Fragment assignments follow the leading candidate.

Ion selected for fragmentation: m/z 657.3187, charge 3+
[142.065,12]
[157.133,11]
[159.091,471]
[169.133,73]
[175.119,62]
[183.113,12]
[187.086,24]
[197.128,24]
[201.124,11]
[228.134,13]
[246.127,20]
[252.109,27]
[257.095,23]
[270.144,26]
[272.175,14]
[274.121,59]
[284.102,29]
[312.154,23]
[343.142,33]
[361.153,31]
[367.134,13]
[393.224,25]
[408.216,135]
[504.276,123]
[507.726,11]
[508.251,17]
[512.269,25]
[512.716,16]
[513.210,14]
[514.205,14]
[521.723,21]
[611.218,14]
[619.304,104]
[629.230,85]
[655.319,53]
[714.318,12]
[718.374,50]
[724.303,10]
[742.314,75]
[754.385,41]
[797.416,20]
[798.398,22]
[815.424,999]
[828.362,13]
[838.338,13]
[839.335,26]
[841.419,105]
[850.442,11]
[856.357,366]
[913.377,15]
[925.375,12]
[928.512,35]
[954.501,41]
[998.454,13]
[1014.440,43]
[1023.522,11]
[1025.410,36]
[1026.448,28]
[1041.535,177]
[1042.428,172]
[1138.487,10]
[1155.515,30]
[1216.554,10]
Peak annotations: 175.119 = y1 | 504.276 = y4 | 619.304 = y5 | 718.374 = y6 | 815.424 = y7 | 408.216 = y7 2+ | 928.512 = y8 | 252.109 = b2 | 367.134 = b3 | 514.205 = b4 | 629.230 = b5 | 742.314 = b6 | 856.357 = b7 | 1042.428 = b8 | 521.723 = b8 2+ | 1155.515 = b9 | 797.416 = y7-H2O | 798.398 = y7-NH3 | 611.218 = b5-H2O | 724.303 = b6-H2O | 838.338 = b7-H2O | 839.335 = b7-NH3 | 1025.410 = b8-NH3 | 512.716 = b8-H2O 2+ | 513.210 = b8-NH3 2+ | 1138.487 = b9-NH3 | 714.318 = a6 | 828.362 = a7 | 1014.440 = a8 | 169.133 = int PV-CO | 183.113 = int SI-H2O | 197.128 = int PV | 201.124 = int SI | 228.134 = int LN | 312.154 = int PVD | 512.269 = int PVDSI | 159.091 = Imm-W
Suggested sequence: HNDFDLNWIPVDSIER, probability 99%
Elemental formula: C88H128N24O28; Bonds covered: 12 of 15; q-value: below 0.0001; Source protein: Colicin I receptor (cirA, P17315); Protein's organism: Escherichia coli; Order taken from the database: H1-N2, S13-E15
Apparently also in the isolation window: LC(+57.02)SLSVFDAFR/2 at m/z 657.83, with 274.121 = b2 | 361.153 = b3 | 393.224 = y3 | 508.251 = y4 | 655.319 = y5 | 754.385 = y6 | 841.419 = y7 | 954.501 = y8 | 1041.535 = y9

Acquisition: The material is from Escherichia coli. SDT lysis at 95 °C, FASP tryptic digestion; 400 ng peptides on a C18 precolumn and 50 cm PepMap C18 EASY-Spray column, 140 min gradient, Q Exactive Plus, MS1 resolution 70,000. The sample: strain: K-12; material: cell pellet; medium: M9 minimal medium with glucose. Digestion protease: trypsin. Fragmentation by HCD; spectra measured on Q Exactive Plus.